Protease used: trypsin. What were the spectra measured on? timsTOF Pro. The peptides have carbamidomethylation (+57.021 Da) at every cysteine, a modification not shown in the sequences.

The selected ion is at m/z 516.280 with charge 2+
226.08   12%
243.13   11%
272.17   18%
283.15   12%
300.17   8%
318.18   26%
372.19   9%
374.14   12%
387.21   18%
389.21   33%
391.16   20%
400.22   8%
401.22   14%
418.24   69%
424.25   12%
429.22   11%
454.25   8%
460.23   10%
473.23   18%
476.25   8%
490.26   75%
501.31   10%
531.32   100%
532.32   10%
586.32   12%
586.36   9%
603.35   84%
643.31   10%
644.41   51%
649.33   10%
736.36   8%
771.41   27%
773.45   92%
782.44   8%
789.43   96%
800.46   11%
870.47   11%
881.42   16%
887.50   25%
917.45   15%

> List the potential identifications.
LEWLTANGK
Estimated confidence: firm
Alternative assignments: -

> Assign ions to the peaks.
243.13 [b(2)], 300.17 [y(3)-H2O], 318.18 [y(3)], 372.19 [y(4)-NH3], 389.21 [y(4)], 400.22 [int. LTAN], 401.22 [a(3)], 429.22 [b(3)], 473.23 [y(5)-NH3], 490.26 [y(5)], 586.32 [y(6)-NH3], 603.35 [y(6)], 771.41 [y(7)-H2O], 789.43 [y(7)]

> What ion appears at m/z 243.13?
The peak at m/z 243.13 is b(2): the first 2 residues (LE), charge 1+.

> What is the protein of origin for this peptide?
UvrABC system protein B (uvrB, A0A0H3CCA9), residues 313 to 321.